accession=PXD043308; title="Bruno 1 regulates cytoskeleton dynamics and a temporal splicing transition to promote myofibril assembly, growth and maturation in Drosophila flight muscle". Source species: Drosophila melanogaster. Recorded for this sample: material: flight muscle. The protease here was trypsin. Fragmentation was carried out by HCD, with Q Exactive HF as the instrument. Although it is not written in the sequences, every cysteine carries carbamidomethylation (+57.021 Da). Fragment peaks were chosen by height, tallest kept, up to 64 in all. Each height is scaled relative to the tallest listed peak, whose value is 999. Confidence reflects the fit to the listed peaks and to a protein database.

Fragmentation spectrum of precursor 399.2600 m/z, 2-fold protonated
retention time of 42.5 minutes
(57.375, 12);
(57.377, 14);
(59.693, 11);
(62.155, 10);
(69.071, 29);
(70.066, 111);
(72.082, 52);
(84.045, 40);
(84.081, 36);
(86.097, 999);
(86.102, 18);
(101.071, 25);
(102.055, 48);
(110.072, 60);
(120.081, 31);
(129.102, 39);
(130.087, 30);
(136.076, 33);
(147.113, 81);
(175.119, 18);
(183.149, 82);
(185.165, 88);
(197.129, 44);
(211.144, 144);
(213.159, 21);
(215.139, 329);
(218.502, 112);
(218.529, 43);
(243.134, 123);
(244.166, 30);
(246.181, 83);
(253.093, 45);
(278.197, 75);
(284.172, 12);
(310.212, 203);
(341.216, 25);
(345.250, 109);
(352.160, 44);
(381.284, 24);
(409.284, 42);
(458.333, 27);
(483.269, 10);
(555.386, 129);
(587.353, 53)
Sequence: IEPIVVK (very strong, 99%)
Modifications: none | Molecular formula: C38H68N8O10 | Theoretical neutral mass: 796.5058 Da | Mass error: -0.5 ppm | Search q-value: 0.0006 | Stretches of unproven order: I1-E2
Peak identities: 70.066 (imm(P)); 72.082 (imm(V)); 84.045 (imm(E-H2O)); 84.081 (imm(K-NH3)); 86.097 (imm(L/I)); 102.055 (imm(E)); 129.102 (y1-H2O+); 130.087 (y1-NH3+); 147.113 (y1+); 183.149 (internal PI-CO); 185.165 (internal IV-CO); 211.144 (internal PI); 213.159 (internal IV); 215.139 (a2+); 243.134 (b2+); 246.181 (y2+); 278.197 (y5++); 310.212 (internal PIV); 345.250 (y3+); 409.284 (internal PIVV); 458.333 (y4+); 555.386 (y5+)